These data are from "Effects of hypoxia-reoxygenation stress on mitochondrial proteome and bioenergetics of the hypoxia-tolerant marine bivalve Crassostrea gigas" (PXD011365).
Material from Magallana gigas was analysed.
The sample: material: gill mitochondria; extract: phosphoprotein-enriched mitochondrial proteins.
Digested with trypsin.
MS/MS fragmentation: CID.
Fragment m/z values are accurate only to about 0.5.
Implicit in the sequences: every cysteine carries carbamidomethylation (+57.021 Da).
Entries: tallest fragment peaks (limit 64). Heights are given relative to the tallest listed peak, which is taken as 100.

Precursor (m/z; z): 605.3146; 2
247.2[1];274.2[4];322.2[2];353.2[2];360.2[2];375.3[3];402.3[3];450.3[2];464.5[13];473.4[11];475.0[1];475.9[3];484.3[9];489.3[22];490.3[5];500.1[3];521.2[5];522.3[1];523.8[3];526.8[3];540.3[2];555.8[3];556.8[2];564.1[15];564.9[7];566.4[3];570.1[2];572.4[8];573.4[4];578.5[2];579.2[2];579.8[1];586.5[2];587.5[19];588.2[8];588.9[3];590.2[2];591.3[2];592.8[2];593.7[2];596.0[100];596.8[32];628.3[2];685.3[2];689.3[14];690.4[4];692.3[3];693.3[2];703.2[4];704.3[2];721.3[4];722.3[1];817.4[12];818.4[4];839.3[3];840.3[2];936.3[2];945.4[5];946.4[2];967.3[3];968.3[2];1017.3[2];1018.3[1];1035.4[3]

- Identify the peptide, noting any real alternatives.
  GTDTNVGYVKR (confidence 0.99)

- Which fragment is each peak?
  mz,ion
274.2,b3
375.3,b4
402.3,y3
489.3,b5
490.3,b5 13C
588.2,b6
596.0,prec-H2O^2+
721.3,y6
722.3,y6 13C
817.4,y7-H2O
1017.3,b10-H2O
1018.3,b10-H2O 13C
1035.4,b10

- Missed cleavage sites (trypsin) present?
  Total missed: 1 (after K10).